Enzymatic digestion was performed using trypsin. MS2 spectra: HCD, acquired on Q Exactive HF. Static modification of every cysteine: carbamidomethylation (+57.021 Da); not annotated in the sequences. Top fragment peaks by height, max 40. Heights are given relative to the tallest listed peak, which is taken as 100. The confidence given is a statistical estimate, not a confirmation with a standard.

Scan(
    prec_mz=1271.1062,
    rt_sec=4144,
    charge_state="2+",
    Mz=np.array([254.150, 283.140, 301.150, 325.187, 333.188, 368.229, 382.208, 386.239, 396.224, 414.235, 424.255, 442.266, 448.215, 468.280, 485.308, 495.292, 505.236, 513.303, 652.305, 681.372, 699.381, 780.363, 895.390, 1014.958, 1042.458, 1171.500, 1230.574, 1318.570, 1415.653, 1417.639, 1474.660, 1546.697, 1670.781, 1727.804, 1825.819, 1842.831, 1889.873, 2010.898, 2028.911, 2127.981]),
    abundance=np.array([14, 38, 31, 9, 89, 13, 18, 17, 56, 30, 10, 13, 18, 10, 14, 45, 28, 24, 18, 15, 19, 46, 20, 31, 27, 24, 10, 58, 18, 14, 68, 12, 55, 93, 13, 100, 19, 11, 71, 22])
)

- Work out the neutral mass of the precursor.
  Neutral mass = 2 × (m/z − 1.00728) = 2540.198 Da.

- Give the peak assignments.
  y3 +GTR 333.188; y4 +N(deam) 448.215; y5 +G 505.236; y6 +F 652.305; y7 +Q 780.363; y8 +D 895.390; y9 +F 1042.458; y10 +E 1171.500; y11 +F 1318.570; y12 +V 1417.639; y13 +G 1474.660; y15 +PV 1670.781; y16 +G 1727.804; y17 +N(deam) 1842.831; y18 +W 2028.911; y18++ 1014.958; y19 +V 2127.981; b4 301.150; b5 +I 414.235; b6 +V 513.303; b7 +W 699.381; y18-H2O 2010.898; b4-H2O 283.140; b5-H2O 396.224; b6-H2O 495.292; b7-H2O 681.372; a5 386.239; a6 485.308; int. GPV 254.150

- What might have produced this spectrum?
  AAGTIVWN(deam)GPVGVFEFDQFGN(deam)GTR
Confidence in the match: 99%

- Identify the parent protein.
  Phosphoglycerate kinase, chromosomal (cbbKC, P50319), residues 326 to 349 (shared; other genes: 1).

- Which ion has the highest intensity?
  What appears at m/z 1842.831 is y17, namely the last 17 residues (NGPVGVFEFDQFGNGTR), charge 1+.

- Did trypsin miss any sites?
  None present.